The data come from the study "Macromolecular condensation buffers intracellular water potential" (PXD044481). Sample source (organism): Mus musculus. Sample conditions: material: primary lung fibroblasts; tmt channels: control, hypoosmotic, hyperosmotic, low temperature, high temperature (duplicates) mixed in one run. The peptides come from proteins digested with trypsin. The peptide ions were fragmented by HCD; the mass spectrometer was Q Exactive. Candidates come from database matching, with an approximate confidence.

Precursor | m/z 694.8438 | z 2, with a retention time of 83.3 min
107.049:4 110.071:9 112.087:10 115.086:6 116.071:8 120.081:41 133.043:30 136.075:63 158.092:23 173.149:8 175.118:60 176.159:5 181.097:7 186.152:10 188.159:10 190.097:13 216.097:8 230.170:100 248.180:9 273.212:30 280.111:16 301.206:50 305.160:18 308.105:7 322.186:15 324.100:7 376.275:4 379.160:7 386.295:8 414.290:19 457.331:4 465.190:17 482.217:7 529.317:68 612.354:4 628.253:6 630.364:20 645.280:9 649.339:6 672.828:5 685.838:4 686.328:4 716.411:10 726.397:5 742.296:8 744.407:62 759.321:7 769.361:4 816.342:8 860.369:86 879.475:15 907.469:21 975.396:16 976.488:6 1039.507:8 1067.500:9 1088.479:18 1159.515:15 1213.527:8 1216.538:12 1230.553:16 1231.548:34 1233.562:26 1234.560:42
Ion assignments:
112.087 imm. R-NH3
120.081 imm. F
133.043 imm. C(cam)
136.075 imm. Y
158.092 y1-NH3+
175.118 y1+
216.097 int. TN
230.170 whole tag
273.212 a1+
280.111 int. C(+57.02)F-CO
301.206 b1+
305.160 y2-NH3+
308.105 int. C(+57.02)F
322.186 y2+
324.100 int. YC(+57.02)
379.160 int. TNY
386.295 a2+
414.290 b2+
465.190 y3-NH3+
482.217 y3+
529.317 b3+
612.354 b4-H2O+
628.253 y4-NH3+
630.364 b4+
645.280 y4+
685.838 p-H2O++
686.328 p-NH3++
716.411 a5+
726.397 b5-H2O+
742.296 y5-NH3+
744.407 b5+
759.321 y5+
860.369 y6+
879.475 a6+
907.469 b6+
975.396 y7+
1039.507 a7+
1067.500 b7+
1088.479 y8+
Putative peptide: (+229.16)-ALDTNYC(+57.02)FR
Chance of being right: 0.99
Modifications: a TMT 6/10/11-plex tag on the N-terminus and carbamidomethylation on C7 | Calculated mass: 1387.6757 Da | Share of listed intensity explained: 76% | Order not shown by the fragments: none